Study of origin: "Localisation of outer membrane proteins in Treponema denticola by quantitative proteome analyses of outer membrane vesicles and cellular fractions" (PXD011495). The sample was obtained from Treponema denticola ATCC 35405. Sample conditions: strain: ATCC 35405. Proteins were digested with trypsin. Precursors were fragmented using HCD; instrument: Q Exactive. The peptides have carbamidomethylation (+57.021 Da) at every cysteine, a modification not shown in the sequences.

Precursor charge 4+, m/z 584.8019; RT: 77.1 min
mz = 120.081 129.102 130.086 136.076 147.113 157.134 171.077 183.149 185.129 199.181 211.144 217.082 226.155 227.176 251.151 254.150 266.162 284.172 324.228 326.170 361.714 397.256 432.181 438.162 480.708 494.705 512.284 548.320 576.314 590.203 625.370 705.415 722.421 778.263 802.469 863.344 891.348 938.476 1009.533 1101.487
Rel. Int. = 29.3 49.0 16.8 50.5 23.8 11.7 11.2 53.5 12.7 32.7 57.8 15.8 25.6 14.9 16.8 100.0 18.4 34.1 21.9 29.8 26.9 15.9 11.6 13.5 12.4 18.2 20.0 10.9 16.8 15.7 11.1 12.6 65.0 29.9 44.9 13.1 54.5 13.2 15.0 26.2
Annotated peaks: 147.113 is y1 | 284.172 is y2 | 397.256 is y3 | 512.284 is y4 | 625.370 is y5 | 722.421 is y6 | 361.714 is y6++ | 1009.533 is y9 | 590.203 is b4 | 778.263 is b6 | 891.348 is b7 | 494.705 is b8++ | 1101.487 is b9 | 129.102 is y1-H2O | 130.086 is y1-NH3 | 266.162 is y2-H2O | 157.134 is int(IA-CO) | 183.149 is int(IP-CO) | 185.129 is int(IA) | 199.181 is int(LI-CO) | 211.144 is int(IP) | 217.082 is int(TD) | 227.176 is int(LI) | 251.151 is int(LH) | 324.228 is int(IPL) | 326.170 is int(DPL) | 576.314 is int(PLDLH) | 136.076 is Y immonium
Candidate: YCEHMGIPLIIATDPLDLHK (firm)
Modified residues: only the fixed ones | Calculated mass: 2335.1705 Da | Error: +3.4 ppm | Cleavages seen: 12 of 19 | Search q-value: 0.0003 | From protein: Flagellar biosynthesis protein FlhF (flhF, Q3V8B4) | Location: 284-303 | Neutral mass: 2335.178 Da | Residues whose order the peaks leave open: Y1-H4, M5-G6, A12-D14